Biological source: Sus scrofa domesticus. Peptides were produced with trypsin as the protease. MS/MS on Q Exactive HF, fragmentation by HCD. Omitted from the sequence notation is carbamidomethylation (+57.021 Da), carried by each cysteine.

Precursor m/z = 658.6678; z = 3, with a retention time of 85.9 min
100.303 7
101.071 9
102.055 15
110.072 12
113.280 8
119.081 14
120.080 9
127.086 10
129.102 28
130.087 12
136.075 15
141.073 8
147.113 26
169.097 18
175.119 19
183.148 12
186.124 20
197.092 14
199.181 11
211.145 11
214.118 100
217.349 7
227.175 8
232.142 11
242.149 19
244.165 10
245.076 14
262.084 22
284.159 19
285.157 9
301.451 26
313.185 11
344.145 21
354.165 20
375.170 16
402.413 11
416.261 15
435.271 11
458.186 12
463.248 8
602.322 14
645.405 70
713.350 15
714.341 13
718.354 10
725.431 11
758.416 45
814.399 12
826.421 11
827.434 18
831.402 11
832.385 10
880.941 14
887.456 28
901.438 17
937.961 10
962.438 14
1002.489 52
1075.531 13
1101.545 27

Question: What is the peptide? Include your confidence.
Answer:
1. VNVTREDSPSEDPIFLR [very strong, 99%]

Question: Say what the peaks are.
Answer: 102.055 immonium E; 120.080 immonium F; 175.119 y1+; 186.124 a2+; 197.092 b2-NH3+; 214.118 b2+; 313.185 b3+; 435.271 y3+; 645.405 y5+; 814.399 b7+; 831.402 y14++; 880.941 y15++; 901.438 b8+; 937.961 y16++

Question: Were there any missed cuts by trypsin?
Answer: Yes, 1; the enzyme did not cut after R5.

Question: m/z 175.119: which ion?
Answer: The identity of the m/z 175.119 peak is y1+: the last residue (R), charge 1+.

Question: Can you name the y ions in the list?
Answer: y1, y3, y5, y14, y15 and y16.